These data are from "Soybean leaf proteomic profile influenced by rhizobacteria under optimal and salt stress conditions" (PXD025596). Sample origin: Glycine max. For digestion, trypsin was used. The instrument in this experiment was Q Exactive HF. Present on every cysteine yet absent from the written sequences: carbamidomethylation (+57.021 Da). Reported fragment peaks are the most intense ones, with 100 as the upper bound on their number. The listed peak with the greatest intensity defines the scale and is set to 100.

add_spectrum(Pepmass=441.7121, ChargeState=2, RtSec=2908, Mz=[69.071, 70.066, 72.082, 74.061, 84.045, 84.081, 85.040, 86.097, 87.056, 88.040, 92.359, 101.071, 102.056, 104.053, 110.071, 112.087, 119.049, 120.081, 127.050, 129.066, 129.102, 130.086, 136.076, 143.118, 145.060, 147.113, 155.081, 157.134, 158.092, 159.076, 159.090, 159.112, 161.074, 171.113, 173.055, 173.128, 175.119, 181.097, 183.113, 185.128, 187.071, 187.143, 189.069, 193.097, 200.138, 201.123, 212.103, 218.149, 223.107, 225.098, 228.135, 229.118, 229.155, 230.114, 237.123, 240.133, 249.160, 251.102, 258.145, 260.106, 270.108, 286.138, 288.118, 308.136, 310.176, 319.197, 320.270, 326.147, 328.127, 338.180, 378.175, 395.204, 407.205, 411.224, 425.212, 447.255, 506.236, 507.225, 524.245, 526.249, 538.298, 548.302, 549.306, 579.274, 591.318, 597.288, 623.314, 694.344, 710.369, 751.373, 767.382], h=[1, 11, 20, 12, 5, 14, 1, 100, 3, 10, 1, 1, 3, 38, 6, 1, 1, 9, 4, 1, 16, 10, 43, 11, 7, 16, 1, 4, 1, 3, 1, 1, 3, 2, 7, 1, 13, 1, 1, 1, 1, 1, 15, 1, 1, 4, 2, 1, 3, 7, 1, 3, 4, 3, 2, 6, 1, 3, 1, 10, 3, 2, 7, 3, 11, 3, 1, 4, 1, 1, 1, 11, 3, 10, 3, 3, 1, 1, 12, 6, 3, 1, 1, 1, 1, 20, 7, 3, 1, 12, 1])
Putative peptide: DGLADTYK
Estimated confidence: very high
Formula: C38H59N9O15; Calculated monoisotopic mass: 881.4131 Da; Matched intensity: 54%; Backbone bonds with an ion: 7 of 7; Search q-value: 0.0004
Marked peaks: [(74.061, "T immonium"), (84.081, "K-NH3 immonium"), (86.097, "L/I immonium"), (88.040, "a1"), (129.102, "y1-H2O"), (130.086, "y1-NH3"), (136.076, "Y immonium"), (143.118, "int. GL-CO"), (145.060, "a2"), (147.113, "y1"), (157.134, "int. LA-CO"), (159.076, "int. AD-CO"), (171.113, "int. GL"), (173.055, "b2"), (185.128, "int. LA"), (187.071, "int. AD"), (258.145, "a3"), (270.108, "int. ADT-H2O"), (286.138, "b3"), (288.118, "int. ADT"), (310.176, "y2"), (411.224, "y3"), (526.249, "y4"), (579.274, "y5-H2O"), (597.288, "y5"), (710.369, "y6"), (767.382, "y7")]